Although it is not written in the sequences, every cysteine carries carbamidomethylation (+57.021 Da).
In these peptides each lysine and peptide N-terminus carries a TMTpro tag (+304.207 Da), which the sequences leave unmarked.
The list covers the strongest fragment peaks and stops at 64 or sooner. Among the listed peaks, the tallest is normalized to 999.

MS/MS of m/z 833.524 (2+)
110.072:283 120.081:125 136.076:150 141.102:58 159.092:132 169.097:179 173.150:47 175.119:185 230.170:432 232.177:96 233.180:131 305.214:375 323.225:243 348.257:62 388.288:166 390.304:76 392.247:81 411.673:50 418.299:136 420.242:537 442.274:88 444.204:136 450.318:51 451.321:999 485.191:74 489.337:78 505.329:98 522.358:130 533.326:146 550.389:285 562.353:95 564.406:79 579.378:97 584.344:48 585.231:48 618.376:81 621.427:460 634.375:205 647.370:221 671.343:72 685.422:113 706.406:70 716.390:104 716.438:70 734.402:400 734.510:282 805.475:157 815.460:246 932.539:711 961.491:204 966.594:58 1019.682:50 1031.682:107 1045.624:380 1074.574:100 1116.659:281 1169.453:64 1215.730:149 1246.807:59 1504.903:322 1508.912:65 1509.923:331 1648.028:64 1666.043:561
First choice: DLNSVVIAVK - almost certain, 99%
Chemical formula: C63[13C]14H134N14[15N]4O21
Calculated mass: 1665.0322 Da
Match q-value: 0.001
Organism: Homo sapiens
Neutral mass: 1665.033 Da
Fragment assignments: y1 at 451.32 | b6 at 932.54 | precursor at 1666.04 | b1 at 420.24 | y3 at 621.43 | b4 at 734.40 | b7 at 1045.62 | tag ion at 305.21 | y2 at 550.39 | y4 at 734.51 | b8 at 1116.66 | b5-H2O at 815.46 | b3 at 647.37 | b9 at 1215.73 | b2 at 533.33 | b4-H2O at 716.39 | a2 at 505.33 | a1 at 392.25 | a4 at 706.41 | y9 at 1246.81 | y7 at 1019.68

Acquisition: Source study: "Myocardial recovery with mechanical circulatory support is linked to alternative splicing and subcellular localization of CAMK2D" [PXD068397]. Source species: Homo sapiens. The digestion used trypsin. Instrument | Q Exactive HF-X. These are deconvoluted peaks, so an ion of higher charge, the precursor included, can appear at its 1+ m/z.